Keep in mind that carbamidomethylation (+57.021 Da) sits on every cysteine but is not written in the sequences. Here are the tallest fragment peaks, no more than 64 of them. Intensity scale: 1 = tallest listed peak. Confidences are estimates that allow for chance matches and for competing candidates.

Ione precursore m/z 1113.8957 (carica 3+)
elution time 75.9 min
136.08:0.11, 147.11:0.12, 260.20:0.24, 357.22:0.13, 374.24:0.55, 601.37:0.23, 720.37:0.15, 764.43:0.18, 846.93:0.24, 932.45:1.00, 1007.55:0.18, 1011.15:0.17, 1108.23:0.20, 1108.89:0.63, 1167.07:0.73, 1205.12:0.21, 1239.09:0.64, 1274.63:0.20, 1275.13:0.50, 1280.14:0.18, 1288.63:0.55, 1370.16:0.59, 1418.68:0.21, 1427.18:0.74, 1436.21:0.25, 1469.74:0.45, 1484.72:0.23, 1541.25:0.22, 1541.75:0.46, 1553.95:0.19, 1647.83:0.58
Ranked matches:
* IRAESYPDSSTLVIDVAERDDSGVYNINLK	strong, 90%
PTMs: none | Elemental formula: C144H231N39O52 | Calculated mass: 3338.6630 Da | Intensity explained: 67% | Bond coverage: 11 of 29 | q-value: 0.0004 | Taxon: Mus musculus | Residues the ladder does not order: I1-Y6, P7-D8, S9-D15, V16-D21, S22-G23
Assigned peaks: imm. Y at 136.08, y1 at 147.11, y2 at 260.20, y3-NH3 at 357.22, y3 at 374.24, y5 at 601.37, b6 at 720.37, y6 at 764.43, y15^2 at 846.93, b8 at 932.45, y9 at 1007.55, prec-NH3^3 at 1108.23, b21^2 at 1167.07, b23^2 at 1239.09, b24^2 at 1288.63, b25^2 at 1370.16, b26-NH3^2 at 1418.68, b26^2 at 1427.18, b15 at 1647.83

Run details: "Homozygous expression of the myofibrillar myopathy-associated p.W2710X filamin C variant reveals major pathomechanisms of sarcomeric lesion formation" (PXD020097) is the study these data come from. Sample origin: Mus musculus. Cleavage enzyme: trypsin. The peptides were measured on Q Exactive.